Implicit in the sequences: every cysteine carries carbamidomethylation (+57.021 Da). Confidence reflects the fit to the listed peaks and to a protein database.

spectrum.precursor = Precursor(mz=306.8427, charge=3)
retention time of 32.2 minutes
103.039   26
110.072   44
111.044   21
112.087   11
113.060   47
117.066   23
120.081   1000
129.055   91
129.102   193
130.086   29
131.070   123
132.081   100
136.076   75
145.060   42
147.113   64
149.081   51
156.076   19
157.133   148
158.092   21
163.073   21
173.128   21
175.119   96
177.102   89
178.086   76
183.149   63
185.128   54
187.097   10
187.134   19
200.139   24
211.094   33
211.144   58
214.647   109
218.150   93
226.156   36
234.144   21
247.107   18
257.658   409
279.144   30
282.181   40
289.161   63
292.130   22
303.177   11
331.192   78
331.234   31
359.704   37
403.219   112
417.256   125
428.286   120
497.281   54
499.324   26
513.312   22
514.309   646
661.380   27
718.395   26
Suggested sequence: ISGFPKNR - high, 90%; LSGFPKNR - very low, 5%
Mods: none
Molecular formula: C41H67N13O11
Theoretical neutral mass: 917.5083 Da
Explained intensity: 59%
Backbone bonds with an ion: 7 of 7
Observed mass: 917.506 Da
Assignments, taking the likeliest candidate:
103.039   26 <n/a>
110.072   44 <n/a>
111.044   21 <n/a>
112.087   11 <Imm-R-NH3>
113.060   47 <n/a>
117.066   23 <SG-CO internal>
120.081   1000 <Imm-F>
129.055   91 <n/a>
129.102   193 <n/a>
130.086   29 <n/a>
131.070   123 <n/a>
132.081   100 <n/a>
136.076   75 <n/a>
145.060   42 <SG internal>
147.113   64 <n/a>
149.081   51 <n/a>
156.076   19 <n/a>
157.133   148 <n/a>
158.092   21 <y1-NH3>
163.073   21 <n/a>
173.128   21 <a2>
175.119   96 <y1>
177.102   89 <n/a>
178.086   76 <n/a>
183.149   63 <n/a>
185.128   54 <n/a>
187.097   10 <n/a>
187.134   19 <n/a>
200.139   24 <n/a>
211.094   33 <n/a>
211.144   58 <n/a>
214.647   109 <n/a>
218.150   93 <n/a>
226.156   36 <PK internal>
234.144   21 <n/a>
247.107   18 <n/a>
257.658   409 <y4++>
279.144   30 <n/a>
282.181   40 <n/a>
289.161   63 <y2>
292.130   22 <SGF internal>
303.177   11 <n/a>
331.192   78 <y5++>
331.234   31 <n/a>
359.704   37 <y6++>
403.219   112 <y7++>
417.256   125 <y3>
428.286   120 <n/a>
497.281   54 <y4-NH3>
499.324   26 <n/a>
513.312   22 <n/a>
514.309   646 <y4>
661.380   27 <y5>
718.395   26 <y6>

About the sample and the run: The sample is from Homo sapiens. Conditions of this sample: material: cells; extract: streptavidin-enriched probe-labelled cysteine peptides; method: light/heavy isotopic azido-biotin labelling, quantification. The proteins had been digested by trypsin. For these spectra the fragmentation method was HCD.